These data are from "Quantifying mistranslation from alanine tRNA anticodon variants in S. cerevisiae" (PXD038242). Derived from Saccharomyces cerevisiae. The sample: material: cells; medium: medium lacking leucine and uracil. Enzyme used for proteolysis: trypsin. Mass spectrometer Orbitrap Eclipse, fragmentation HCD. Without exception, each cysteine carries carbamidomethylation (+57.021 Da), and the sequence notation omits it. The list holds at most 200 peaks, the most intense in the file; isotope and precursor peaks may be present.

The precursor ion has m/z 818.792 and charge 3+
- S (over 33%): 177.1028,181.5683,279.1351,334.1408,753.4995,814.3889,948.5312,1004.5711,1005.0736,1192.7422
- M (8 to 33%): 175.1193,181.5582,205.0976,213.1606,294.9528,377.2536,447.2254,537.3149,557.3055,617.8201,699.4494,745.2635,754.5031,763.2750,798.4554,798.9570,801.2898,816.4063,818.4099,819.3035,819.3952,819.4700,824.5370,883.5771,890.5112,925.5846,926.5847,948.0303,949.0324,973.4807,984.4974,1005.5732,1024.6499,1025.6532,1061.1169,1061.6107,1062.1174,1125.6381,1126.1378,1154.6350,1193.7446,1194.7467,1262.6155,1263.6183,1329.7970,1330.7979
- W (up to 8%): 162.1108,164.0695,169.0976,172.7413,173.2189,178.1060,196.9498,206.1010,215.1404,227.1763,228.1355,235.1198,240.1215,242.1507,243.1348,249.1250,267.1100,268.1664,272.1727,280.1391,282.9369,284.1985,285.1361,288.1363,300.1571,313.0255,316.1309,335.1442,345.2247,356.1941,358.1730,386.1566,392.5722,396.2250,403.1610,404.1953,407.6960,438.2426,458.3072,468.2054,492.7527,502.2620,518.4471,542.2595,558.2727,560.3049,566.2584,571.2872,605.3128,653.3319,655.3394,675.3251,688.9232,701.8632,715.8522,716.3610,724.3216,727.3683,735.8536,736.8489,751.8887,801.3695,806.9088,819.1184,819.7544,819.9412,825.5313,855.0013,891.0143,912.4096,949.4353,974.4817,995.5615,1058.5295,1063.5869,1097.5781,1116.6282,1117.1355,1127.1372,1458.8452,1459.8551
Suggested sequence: GFEIIDALHEHPAVTAPVVLK[+42.0106]R, probability 99%
PTMs: acetylation on K21 | Elemental formula: C113H180N30O31 | Share of listed intensity explained: 55% | Bonds covered: 17 of 21 | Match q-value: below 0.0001 | Protein match: Transcriptional regulatory protein SIN3 (SIN3, P22579) | Location: 876-897 | Measured neutral mass: 2453.354 Da | Residues whose order the peaks leave open: G1-F2, P12-A13, P17-V19
Peak assignments: {"753.4995": "y6", "1192.7422": "y11", "177.1028": "a2", "948.5312": "y17 2+ 13C", "1005.0736": "y18 2+ 13C", "334.1408": "b3", "1004.5711": "y18 2+", "948.0303": "y17 2+", "205.0976": "b2", "1193.7446": "y11 13C", "925.5846": "y8", "754.5031": "y6 13C", "1005.5732": "y18 2+ 13C2", "949.0324": "y17 2+ 13C2", "175.1193": "y1", "926.5847": "y8 13C", "447.2254": "b4", "798.4554": "y14 2+", "1061.1169": "y19 2+", "798.9570": "y14 2+ 13C", "890.5112": "y16 2+", "1024.6499": "y9", "1262.6155": "b11", "1263.6183": "b11 13C", "1126.1378": "y20 2+ 13C", "1194.7467": "y11 13C2", "1061.6107": "y19 2+ 13C", "1329.7970": "y12", "1125.6381": "y20 2+", "377.2536": "y6 2+", "1025.6532": "y9 13C", "824.5370": "y7", "1330.7979": "y12 13C", "213.1606": "int VL", "1062.1174": "y19 2+ 13C2", "316.1309": "b3-H2O", "335.1442": "b3 13C", "995.5615": "y18-H2O 2+", "215.1404": "int EI-CO", "300.1571": "int IDA", "268.1664": "int PAV", "284.1985": "int LK[+42.0106]", "891.0143": "y16 2+ 13C", "855.0013": "y15 2+", "715.8522": "b13 2+", "1117.1355": "y20-H2O 2+ 13C", "169.0976": "int PA", "1458.8452": "y13", "206.1010": "b2 13C", "1459.8551": "y13 13C", "1116.6282": "y20-H2O 2+", "806.9088": "b15-H2O 2+", "345.2247": "y2", "178.1060": "a2 13C", "235.1198": "int HP", "243.1348": "int EI", "227.1763": "int II", "267.1100": "int HE", "458.3072": "y3", "560.3049": "b5"}